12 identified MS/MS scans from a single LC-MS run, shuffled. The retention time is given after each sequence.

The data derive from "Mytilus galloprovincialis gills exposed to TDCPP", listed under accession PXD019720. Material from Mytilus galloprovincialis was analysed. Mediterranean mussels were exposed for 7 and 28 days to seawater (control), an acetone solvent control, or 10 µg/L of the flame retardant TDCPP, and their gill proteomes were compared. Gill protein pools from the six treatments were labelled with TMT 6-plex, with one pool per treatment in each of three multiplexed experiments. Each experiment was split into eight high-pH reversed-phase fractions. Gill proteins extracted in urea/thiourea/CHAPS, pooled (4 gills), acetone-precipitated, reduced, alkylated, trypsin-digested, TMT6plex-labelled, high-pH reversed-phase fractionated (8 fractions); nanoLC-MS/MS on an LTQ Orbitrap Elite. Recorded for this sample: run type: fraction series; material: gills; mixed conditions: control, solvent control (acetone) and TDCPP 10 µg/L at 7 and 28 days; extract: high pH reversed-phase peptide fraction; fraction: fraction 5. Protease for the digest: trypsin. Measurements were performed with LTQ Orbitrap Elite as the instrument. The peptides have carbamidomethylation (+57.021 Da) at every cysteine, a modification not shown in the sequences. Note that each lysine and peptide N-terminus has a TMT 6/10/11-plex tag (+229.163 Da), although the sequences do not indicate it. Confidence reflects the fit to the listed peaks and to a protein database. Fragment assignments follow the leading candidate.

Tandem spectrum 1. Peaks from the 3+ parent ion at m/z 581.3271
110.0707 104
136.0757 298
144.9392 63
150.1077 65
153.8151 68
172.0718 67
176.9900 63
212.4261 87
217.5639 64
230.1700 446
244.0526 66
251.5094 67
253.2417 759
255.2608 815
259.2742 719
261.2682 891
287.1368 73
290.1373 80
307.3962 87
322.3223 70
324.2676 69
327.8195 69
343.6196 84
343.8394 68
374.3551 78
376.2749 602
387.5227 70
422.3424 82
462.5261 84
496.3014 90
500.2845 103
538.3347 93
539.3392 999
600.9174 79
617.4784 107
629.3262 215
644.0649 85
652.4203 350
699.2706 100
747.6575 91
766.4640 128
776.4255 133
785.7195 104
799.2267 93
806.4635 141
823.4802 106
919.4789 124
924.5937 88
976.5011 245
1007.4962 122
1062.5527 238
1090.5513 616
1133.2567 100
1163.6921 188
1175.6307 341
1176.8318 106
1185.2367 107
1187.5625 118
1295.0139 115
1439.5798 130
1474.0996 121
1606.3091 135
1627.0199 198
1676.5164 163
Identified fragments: immonium Y at 136.0757, cleaved tag at 230.1700, y1 at 376.2749, b2-17 at 500.2845, y2 at 539.3392, b3-17 at 629.3262, y3 at 652.4203, y4 at 766.4640, y5-17 at 806.4635, y5 at 823.4802, b6 at 919.4789, b7 at 976.5011, a8 at 1062.5527, b8 at 1090.5513
Potential peptides:
* RMETTAGNLYK (confidence 99%)
Elution time: 75.8 minutes

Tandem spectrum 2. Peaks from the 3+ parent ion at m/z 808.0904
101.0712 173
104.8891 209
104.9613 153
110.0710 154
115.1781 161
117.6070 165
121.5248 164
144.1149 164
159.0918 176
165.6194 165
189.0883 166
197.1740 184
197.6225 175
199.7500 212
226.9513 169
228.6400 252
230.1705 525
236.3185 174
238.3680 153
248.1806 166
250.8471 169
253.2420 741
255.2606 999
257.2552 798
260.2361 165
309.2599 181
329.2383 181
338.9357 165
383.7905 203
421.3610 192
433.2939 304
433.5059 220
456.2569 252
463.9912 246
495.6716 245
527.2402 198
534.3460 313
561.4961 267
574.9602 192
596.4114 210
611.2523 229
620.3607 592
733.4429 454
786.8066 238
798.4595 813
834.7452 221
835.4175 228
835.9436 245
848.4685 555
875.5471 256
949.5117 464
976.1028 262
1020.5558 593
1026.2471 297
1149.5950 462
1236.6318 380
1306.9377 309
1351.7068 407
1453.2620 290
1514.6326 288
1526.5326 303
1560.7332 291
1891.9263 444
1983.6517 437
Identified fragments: immonium Q at 101.0712, cleaved tag at 230.1705, b1 at 329.2383, y2 at 433.2939, y3 at 534.3460, b3 at 620.3607, b4 at 733.4429, y5 at 798.4595, b5 at 848.4685, b6 at 949.5117, b7 at 1020.5558, b8 at 1149.5950, b9 at 1236.6318
Potential peptides:
* VQYLDTAESM[+15.9949]QLTYTGK (confidence 99%)
Elution time: 143.3 minutes

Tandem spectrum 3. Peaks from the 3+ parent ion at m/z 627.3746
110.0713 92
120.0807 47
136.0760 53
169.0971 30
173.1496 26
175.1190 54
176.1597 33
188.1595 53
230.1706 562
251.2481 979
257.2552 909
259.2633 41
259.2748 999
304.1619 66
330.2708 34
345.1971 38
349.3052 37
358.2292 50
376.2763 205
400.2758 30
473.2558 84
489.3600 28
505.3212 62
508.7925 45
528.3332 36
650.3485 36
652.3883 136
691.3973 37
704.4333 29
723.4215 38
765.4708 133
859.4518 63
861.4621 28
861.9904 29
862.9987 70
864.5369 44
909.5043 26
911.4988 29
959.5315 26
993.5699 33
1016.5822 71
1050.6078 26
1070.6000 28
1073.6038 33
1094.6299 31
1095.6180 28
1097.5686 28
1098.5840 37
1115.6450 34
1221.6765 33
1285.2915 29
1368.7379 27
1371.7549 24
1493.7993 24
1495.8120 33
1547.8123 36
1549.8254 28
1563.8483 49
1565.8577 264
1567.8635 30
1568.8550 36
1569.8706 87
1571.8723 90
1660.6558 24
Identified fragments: immonium F at 120.0807, cleaved tag at 230.1706, b1 at 358.2292, y1 at 376.2763, b2 at 473.2558, y2 at 505.3212, b5^2 at 508.7925, y3 at 652.3883, y8^2 at 704.4333, y4 at 765.4708, y5 at 864.5369, b5 at 1016.5822, y7 at 1050.6078, b6 at 1115.6450
Potential peptides:
* QDKGEVLFEK (confidence 99%)
Elution time: 108.3 minutes

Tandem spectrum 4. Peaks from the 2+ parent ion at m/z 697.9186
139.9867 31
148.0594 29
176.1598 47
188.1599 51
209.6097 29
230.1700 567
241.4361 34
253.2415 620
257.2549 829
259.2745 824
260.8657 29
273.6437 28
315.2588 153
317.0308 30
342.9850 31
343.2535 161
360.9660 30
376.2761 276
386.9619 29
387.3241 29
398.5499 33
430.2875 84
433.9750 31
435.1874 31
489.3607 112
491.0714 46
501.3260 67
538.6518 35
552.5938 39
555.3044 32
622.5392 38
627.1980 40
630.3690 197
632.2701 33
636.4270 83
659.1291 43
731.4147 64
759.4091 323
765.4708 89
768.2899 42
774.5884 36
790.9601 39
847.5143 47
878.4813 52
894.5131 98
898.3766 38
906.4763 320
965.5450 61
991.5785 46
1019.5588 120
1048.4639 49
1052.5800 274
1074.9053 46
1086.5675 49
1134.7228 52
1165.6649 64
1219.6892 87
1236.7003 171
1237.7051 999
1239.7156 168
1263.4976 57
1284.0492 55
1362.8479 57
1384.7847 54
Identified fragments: cleaved tag at 230.1700, a1 at 315.2588, b1 at 343.2535, y1 at 376.2761, b2 at 430.2875, y2 at 489.3607, b3 at 501.3260, b4 at 630.3690, y3 at 636.4270, a5 at 731.4147, b5 at 759.4091, y4 at 765.4708, a6 at 878.4813, y5 at 894.5131, b6 at 906.4763, y6 at 965.5450, b7 at 1019.5588, y7 at 1052.5800
Potential peptides:
* LSAEEFLK (confidence 99%)
Elution time: 144.4 minutes

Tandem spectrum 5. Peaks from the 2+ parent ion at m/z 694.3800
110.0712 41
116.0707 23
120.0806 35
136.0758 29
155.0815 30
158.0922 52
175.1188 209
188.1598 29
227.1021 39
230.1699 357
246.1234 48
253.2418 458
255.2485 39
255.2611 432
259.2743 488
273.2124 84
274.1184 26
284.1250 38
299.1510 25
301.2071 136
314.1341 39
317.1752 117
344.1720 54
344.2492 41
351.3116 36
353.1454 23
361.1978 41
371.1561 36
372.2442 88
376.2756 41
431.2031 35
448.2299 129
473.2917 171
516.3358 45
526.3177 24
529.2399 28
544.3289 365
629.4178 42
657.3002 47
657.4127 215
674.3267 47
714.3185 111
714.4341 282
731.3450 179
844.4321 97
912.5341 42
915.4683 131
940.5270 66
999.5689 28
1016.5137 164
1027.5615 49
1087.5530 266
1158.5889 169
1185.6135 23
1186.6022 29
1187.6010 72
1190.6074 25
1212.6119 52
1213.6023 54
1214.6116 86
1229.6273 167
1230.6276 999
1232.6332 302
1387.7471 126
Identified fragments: y1-17 at 158.0922, y1 at 175.1188, cleaved tag at 230.1699, a1 at 273.2124, internal GPE at 284.1250, b1 at 301.2071, internal PES at 314.1341, y2-17 at 344.1720, a2 at 344.2492, y2 at 361.1978, internal GPES at 371.1561, b2 at 372.2442, y3-17 at 431.2031, y3 at 448.2299, b3 at 473.2917, a4 at 516.3358, b4-18 at 526.3177, b4 at 544.3289, a5 at 629.4178, y5-17 at 657.3002, b5 at 657.4127, y5 at 674.3267, y6-17 at 714.3185, b6 at 714.4341, y6 at 731.3450, y7 at 844.4321, a8 at 912.5341, y8 at 915.4683, b8 at 940.5270, a9 at 999.5689, y9 at 1016.5137, b9 at 1027.5615, y10 at 1087.5530, precursor at 1387.7471
Potential peptides:
* AATAIGPESWR (confidence 99%)
Elution time: 105.0 minutes

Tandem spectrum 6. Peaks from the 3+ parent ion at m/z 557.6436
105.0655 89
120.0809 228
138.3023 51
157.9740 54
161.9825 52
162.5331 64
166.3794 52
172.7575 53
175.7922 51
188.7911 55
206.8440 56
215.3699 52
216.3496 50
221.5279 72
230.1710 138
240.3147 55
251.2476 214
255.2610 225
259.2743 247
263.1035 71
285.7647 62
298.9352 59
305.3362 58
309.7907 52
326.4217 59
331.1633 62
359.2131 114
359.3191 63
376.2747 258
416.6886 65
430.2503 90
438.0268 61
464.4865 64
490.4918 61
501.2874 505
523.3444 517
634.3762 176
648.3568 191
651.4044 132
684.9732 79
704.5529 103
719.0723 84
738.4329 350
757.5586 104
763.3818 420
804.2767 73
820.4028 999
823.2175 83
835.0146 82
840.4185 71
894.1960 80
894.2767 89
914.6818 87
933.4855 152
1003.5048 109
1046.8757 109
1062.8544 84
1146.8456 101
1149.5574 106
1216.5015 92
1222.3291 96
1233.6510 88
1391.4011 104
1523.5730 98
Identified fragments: immonium F at 120.0809, cleaved tag at 230.1710, internal FD at 263.1035, b1 at 359.2131, y1 at 376.2747, b2 at 430.2503, b3 at 501.2874, y2 at 523.3444, y3-17 at 634.3762, b4 at 648.3568, y3 at 651.4044, y4 at 738.4329, b5 at 763.3818, b6 at 820.4028, b7 at 933.4855
Potential peptides:
* EAAFDGISQFK (confidence 99%)
Elution time: 143.0 minutes

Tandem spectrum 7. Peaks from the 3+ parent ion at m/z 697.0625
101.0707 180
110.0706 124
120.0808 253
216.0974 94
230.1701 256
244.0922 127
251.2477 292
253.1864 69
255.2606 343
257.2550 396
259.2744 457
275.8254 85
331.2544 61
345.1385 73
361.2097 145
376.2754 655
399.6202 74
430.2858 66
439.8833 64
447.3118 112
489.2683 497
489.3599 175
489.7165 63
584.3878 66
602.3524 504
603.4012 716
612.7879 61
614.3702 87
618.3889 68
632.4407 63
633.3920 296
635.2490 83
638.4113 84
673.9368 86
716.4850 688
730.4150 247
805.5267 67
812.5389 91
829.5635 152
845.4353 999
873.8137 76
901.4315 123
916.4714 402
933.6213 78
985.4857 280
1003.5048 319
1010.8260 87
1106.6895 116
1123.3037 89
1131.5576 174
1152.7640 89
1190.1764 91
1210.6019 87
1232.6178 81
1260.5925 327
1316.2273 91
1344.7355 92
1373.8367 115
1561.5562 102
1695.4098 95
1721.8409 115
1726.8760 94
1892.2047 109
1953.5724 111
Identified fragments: immonium Q at 101.0707, internal SQ at 216.0974, cleaved tag at 230.1701, internal QD at 244.0922, internal SQE at 345.1385, b1 at 361.2097, y1 at 376.2754, b2 at 489.2683, y2 at 489.3599, b3 at 602.3524, y3 at 603.4012, y4 at 716.4850, b4 at 730.4150, y5-17 at 812.5389, y5 at 829.5635, b5 at 845.4353, b6 at 916.4714, b7-18 at 985.4857, b7 at 1003.5048, b8 at 1131.5576, a9 at 1232.6178, b9 at 1260.5925
Potential peptides:
* MQLQDASQEIINLK (confidence 99%)
Elution time: 169.3 minutes

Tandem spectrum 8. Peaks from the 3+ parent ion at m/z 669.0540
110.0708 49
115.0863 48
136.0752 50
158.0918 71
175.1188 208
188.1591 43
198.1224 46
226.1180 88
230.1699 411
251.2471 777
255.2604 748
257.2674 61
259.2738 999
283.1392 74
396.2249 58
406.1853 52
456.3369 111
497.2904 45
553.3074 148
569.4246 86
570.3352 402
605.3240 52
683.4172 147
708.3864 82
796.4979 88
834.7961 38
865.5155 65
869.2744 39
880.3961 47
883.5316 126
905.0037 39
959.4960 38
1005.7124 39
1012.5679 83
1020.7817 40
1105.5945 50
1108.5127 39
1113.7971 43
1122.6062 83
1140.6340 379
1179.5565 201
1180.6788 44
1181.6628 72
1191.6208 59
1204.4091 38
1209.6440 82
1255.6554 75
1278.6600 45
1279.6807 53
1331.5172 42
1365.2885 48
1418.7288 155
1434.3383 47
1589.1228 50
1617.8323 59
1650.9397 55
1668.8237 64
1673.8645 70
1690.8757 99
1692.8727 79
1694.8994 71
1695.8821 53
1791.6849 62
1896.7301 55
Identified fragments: immonium Y at 136.0752, y1-17 at 158.0918, y1 at 175.1188, cleaved tag at 230.1699, internal PQG at 283.1392, internal IPQG at 396.2249, b4^2 at 497.2904, y5-17 at 553.3074, y5 at 570.3352, b6^2 at 605.3240, y6 at 683.4172, y7 at 796.4979, b3 at 865.5155, y8 at 883.5316, y9 at 1012.5679, b5-17 at 1105.5945, b5 at 1122.6062, y10 at 1140.6340, b6-18 at 1191.6208, b6 at 1209.6440, y11 at 1255.6554, y12 at 1418.7288
Potential peptides:
* KYDQESIIPQGIR (confidence 99%)
Elution time: 111.1 minutes

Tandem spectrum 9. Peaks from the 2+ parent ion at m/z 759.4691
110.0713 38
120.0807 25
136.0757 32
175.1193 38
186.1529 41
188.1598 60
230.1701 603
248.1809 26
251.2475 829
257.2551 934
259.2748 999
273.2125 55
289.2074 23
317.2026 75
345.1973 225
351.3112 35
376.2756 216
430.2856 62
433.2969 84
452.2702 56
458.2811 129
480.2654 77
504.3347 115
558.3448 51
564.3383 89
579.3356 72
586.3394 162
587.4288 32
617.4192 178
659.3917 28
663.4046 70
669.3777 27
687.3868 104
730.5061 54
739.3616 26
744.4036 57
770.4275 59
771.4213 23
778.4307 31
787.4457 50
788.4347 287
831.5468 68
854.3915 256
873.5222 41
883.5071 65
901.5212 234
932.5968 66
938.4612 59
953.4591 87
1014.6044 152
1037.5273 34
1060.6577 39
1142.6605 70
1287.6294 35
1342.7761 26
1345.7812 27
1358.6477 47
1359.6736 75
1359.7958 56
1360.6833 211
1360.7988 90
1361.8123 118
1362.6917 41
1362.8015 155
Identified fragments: cleaved tag at 230.1701, a1 at 317.2026, b1 at 345.1973, y1 at 376.2756, a2 at 430.2856, b2 at 458.2811, y2 at 504.3347, a3 at 558.3448, b3 at 586.3394, y3 at 617.4192, a4 at 659.3917, b4-18 at 669.3777, b4 at 687.3868, y4 at 730.5061, b5-18 at 770.4275, b5 at 788.4347, y5 at 831.5468, a6 at 873.5222, b6-18 at 883.5071, b6 at 901.5212, y6 at 932.5968, b7 at 1014.6044, y7 at 1060.6577, b8 at 1142.6605
Potential peptides:
* DLQTTIIQK (confidence 99%)
Elution time: 118.6 minutes

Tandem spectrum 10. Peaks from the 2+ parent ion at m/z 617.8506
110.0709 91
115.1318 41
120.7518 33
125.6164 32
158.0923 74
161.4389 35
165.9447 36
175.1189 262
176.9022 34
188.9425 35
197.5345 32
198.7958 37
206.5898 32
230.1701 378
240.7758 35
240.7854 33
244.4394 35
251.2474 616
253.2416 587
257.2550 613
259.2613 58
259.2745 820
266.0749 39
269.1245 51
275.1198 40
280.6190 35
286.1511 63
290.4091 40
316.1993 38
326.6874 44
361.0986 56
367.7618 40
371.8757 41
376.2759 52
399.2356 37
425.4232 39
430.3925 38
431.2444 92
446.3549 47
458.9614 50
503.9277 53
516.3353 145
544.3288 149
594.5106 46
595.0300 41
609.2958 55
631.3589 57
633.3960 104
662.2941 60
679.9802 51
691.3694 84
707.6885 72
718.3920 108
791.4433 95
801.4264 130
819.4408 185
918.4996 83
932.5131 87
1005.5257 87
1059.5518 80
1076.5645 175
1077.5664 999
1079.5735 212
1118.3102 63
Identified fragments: y1-17 at 158.0923, y1 at 175.1189, cleaved tag at 230.1701, y2-17 at 286.1511, y3-17 at 399.2356, b2 at 431.2444, a3 at 516.3353, b3 at 544.3288, b4 at 631.3589, y6 at 691.3694, b5 at 718.3920, a6 at 791.4433, b6-18 at 801.4264, b6 at 819.4408, y8 at 918.4996, b7 at 932.5131
Potential peptides:
* SNISSTLQR (confidence 99%)
Elution time: 61.6 minutes

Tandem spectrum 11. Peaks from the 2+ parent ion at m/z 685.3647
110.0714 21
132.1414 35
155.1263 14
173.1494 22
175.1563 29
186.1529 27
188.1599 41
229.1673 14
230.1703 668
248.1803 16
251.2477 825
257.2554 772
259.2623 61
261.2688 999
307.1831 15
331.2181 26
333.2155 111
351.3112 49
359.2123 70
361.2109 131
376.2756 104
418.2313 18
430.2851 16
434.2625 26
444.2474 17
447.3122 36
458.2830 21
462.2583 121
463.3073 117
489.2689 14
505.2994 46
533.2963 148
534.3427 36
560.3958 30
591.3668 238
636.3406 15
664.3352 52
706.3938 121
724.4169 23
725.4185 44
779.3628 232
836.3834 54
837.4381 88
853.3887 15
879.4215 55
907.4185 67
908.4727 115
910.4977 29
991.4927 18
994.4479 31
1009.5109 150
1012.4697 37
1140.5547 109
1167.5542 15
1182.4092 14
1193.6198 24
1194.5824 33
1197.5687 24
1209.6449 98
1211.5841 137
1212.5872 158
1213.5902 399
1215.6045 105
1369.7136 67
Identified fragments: cleaved tag at 230.1703, a1 at 333.2155, b1 at 361.2109, y1 at 376.2756, a2 at 434.2625, b2-18 at 444.2474, b2 at 462.2583, y2 at 463.3073, a3 at 505.2994, b3 at 533.2963, y3 at 534.3427, y4 at 591.3668, a4 at 636.3406, b4 at 664.3352, y5 at 706.3938, b5 at 779.3628, b6 at 836.3834, y6 at 837.4381, a7 at 879.4215, b7 at 907.4185, y7 at 908.4727, b8 at 994.4479, y8 at 1009.5109, precursor at 1369.7136
Potential peptides:
* MTAMDGASK (confidence 99%)
Elution time: 82.5 minutes

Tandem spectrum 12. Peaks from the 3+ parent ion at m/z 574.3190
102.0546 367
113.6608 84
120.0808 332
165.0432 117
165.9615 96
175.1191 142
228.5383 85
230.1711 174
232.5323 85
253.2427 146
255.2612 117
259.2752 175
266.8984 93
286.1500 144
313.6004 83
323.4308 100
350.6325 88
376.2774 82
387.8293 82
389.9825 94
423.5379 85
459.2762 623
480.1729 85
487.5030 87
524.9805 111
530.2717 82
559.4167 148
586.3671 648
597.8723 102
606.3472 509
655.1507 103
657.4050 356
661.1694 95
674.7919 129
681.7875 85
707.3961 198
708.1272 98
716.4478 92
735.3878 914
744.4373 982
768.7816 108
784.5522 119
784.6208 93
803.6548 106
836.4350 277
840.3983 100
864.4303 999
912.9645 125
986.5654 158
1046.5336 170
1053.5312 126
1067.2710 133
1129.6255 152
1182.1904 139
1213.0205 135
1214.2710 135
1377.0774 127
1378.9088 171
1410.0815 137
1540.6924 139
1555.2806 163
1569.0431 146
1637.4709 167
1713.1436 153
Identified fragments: immonium E at 102.0546, immonium F at 120.0808, y1 at 175.1191, cleaved tag at 230.1711, y2-17 at 286.1500, b2 at 459.2762, y5 at 586.3671, b3 at 606.3472, y6 at 657.4050, a4 at 707.3961, b4 at 735.3878, y7 at 744.4373, a5 at 836.4350, b5 at 864.4303, y9 at 986.5654, b7-18 at 1046.5336
Potential peptides:
* TQFEELSAGLLQR (confidence 99%)
Elution time: 160.2 minutes